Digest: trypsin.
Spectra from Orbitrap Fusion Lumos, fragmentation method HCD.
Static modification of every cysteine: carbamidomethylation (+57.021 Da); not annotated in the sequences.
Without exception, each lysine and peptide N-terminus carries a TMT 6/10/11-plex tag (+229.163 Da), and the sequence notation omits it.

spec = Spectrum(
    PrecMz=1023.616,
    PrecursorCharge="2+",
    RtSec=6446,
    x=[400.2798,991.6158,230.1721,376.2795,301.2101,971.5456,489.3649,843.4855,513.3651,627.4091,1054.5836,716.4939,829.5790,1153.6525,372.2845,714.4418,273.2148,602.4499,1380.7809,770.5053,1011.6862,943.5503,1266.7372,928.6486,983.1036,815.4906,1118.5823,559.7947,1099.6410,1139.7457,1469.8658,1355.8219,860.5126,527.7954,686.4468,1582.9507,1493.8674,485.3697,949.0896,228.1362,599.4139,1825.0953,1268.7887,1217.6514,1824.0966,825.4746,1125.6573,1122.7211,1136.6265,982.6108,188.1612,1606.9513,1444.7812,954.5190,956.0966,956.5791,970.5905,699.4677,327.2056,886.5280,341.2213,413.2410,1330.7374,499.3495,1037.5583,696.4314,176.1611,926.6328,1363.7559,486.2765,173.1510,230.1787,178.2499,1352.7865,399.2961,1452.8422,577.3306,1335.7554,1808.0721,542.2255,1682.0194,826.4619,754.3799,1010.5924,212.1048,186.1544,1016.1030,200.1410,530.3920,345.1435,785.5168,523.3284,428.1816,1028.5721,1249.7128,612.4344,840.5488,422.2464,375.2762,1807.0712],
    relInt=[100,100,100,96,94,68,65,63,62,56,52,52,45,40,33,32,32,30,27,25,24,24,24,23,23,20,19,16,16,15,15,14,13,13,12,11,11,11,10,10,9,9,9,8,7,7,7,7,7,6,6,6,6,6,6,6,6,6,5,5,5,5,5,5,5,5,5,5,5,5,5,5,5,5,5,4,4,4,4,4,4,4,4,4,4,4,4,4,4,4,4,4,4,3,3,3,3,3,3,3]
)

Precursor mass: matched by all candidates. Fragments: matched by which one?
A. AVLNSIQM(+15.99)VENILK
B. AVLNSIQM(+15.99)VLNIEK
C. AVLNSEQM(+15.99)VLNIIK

Best fit: C
Matched b and y ions stand at 11 for A, 6 for B and 17 for C.

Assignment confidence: 99%
Fragment annotation: 200.14 (int. LN-CO), 228.14 (int. LN), 230.17 (whole tag), 273.21 (a1), 301.21 (b1), 327.21 (int. VLN), 341.22 (int. LNI), 345.14 (int. SEQ), 372.28 (a2), 376.28 (y1), 400.28 (b2), 485.37 (a3), 489.36 (y2), 513.37 (b3), 599.41 (a4), 602.45 (y3), 627.41 (b4), 686.45 (a5), 696.43 (b5-H2O), 699.47 (y4-NH3), 714.44 (b5), 716.49 (y4), 815.49 (a6), 825.47 (b6-H2O), 826.46 (b6-NH3), 829.58 (y5), 843.49 (b6), 928.65 (y6), 943.55 (a7), 954.52 (b7-NH3), 971.55 (b7), 991.62 (parent-CH4SO 2+), 1011.69 (y7-CH4SO), 1054.58 (b8-CH4SO), 1118.58 (b8), 1139.75 (y8-CH4SO), 1153.65 (b9-CH4SO), 1217.65 (b9), 1266.74 (b10-CH4SO), 1268.79 (y9-CH4SO), 1330.74 (b10), 1355.82 (y10-CH4SO), 1380.78 (b11-CH4SO), 1444.78 (b11), 1469.87 (y11-CH4SO), 1493.87 (b12-CH4SO), 1582.95 (y12-CH4SO), 1606.95 (b13-CH4SO), 1682.02 (y13-CH4SO)